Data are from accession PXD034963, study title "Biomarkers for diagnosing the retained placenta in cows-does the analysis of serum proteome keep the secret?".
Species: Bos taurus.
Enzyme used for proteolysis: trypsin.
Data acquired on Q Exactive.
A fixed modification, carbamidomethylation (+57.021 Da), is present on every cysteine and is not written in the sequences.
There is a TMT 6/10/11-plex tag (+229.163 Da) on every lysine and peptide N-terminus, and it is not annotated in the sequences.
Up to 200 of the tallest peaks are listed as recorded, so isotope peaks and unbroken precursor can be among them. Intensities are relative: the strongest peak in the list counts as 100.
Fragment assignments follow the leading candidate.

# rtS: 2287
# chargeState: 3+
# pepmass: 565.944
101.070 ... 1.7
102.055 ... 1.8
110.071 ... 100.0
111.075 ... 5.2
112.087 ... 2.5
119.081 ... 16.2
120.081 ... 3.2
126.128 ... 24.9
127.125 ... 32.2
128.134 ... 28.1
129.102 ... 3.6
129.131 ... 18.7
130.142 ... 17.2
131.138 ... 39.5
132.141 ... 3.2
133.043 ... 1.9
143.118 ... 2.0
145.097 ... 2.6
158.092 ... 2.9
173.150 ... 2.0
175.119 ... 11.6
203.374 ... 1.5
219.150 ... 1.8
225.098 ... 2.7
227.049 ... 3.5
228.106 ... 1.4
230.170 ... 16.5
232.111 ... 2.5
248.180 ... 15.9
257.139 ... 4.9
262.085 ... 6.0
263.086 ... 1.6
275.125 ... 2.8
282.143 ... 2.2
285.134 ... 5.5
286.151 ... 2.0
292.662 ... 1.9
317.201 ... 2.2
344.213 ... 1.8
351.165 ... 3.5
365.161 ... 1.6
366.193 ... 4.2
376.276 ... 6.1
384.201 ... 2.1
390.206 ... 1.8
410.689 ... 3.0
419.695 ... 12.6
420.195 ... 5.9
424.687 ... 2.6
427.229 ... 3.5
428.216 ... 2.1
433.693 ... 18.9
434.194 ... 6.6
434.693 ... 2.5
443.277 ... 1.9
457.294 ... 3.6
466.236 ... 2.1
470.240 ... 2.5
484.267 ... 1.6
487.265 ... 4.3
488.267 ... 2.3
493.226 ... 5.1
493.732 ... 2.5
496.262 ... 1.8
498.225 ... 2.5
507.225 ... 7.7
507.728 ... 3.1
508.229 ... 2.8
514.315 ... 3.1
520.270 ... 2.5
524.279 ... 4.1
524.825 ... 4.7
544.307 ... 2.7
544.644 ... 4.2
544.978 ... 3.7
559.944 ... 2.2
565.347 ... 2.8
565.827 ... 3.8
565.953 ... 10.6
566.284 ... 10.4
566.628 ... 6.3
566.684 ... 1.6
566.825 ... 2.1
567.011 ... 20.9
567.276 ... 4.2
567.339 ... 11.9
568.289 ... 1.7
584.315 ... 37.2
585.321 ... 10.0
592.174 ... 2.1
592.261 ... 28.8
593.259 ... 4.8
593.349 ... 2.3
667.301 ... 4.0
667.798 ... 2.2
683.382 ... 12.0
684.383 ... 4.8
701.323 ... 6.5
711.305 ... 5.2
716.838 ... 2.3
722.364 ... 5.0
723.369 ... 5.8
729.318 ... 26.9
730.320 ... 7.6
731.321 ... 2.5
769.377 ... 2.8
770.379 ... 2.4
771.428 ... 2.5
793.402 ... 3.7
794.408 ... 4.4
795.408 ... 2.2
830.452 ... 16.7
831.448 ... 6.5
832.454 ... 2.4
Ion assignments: 101.070 -> imm. Q, 110.071 -> imm. H, 111.075 -> imm. H+i, 112.087 -> imm. R-NH3, 120.081 -> imm. F, 126.128 -> reporter ion, 127.125 -> reporter ion, 128.134 -> reporter ion, 129.131 -> reporter ion, 130.142 -> reporter ion, 131.138 -> reporter ion, 132.141 -> reporter ion+i, 133.043 -> imm. C(cam), 158.092 -> y1-NH3, 175.119 -> y1, 230.170 -> whole tag, 257.139 -> HF-CO internal, 275.125 -> HH internal, 282.143 -> PPS internal, 285.134 -> HF internal, 286.151 -> y2-NH3, 292.662 -> y5(2+), 317.201 -> b1, 365.161 -> b4(2+), 384.201 -> HFV internal, 390.206 -> y3, 424.687 -> b5-H2O(2+), 433.693 -> b5(2+), 434.194 -> b5(2+)+i, 434.693 -> b5(2+)+2i, 470.240 -> y4-NH3, 487.265 -> y4, 488.267 -> y4+i, 498.225 -> b6-H2O(2+), 507.225 -> b6(2+), 507.728 -> b6(2+)+i, 508.229 -> b6(2+)+2i, 559.944 -> prec-H2O(3+), 584.315 -> y5, 585.321 -> y5+i, 592.261 -> b3, 593.259 -> b3+i, 683.382 -> y6, 684.383 -> y6+i, 701.323 -> a4, 711.305 -> b4-H2O, 729.318 -> b4, 730.320 -> b4+i, 731.321 -> b4+2i, 830.452 -> y7, 831.448 -> y7+i, 832.454 -> y7+2i
Possible peptides:
- SCDHHFVPPSQR	confident
Monoisotopic mass: 1694.8150 Da
Explained intensity: 68%
Bonds covered: 9 of 11
Source protein: Complement factor H (CFH, Q28085)
Taxon: Bos taurus
Specificity: one end was not made by the enzyme
Order not fixed by the main ion series: C2-D3, S10-Q11